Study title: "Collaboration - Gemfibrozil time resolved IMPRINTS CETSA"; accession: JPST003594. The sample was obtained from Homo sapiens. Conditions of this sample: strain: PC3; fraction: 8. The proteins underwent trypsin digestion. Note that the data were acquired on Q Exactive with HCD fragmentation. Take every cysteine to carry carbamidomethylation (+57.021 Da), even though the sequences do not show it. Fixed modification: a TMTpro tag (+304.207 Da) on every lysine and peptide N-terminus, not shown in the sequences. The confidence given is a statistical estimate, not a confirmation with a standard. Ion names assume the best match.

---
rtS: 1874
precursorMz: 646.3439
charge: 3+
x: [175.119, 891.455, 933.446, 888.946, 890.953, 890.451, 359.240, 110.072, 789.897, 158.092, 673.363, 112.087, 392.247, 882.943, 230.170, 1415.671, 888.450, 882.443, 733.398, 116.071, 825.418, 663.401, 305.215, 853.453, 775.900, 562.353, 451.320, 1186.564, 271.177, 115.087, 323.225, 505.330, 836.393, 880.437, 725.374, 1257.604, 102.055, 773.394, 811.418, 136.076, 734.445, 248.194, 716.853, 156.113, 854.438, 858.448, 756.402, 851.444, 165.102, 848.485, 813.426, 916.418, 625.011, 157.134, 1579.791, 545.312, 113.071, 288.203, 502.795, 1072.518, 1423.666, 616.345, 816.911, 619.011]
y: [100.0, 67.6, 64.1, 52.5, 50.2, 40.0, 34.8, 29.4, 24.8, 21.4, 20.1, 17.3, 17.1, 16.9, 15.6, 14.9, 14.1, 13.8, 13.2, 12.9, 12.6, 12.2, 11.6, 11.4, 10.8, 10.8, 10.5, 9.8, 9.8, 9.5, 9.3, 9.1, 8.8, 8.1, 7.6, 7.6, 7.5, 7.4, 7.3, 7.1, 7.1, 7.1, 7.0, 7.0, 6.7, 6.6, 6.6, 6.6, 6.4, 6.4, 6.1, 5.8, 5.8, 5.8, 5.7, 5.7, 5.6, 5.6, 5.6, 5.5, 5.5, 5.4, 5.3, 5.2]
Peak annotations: 102.055: imm. E; 112.087: imm. R-NH3; 158.092: y1-NH3; 175.119: y1; 271.177: y2-NH3; 288.203: y2; 305.215: tag ion; 359.240: y3; 392.247: b1; 502.795: b7²⁺; 505.330: b2; 562.353: b3; 616.345: y6; 663.401: b4; 673.363: y7; 716.853: y14²⁺; 725.374: b12²⁺; 773.394: y15²⁺; 789.897: b13²⁺; 825.418: b14²⁺; 836.393: y8; 848.485: b6; 916.418: y9-NH3; 933.446: y9; 1072.518: y10-NH3; 1186.564: y11-NH3; 1257.604: y12-NH3; 1415.671: y14-NH3
Candidate sequences:
* SIGTANRPM[Dioxidation]GAGEALR, 90%
Mods: dioxidation on M9; Chemical formula: C73[13C]7H138N24[15N]2O27S; Bond coverage: 13 of 15; Protein: Interleukin enhancer-binding factor 3 (ILF3, Q12906); Order taken from the database: A5-N6, A11-G12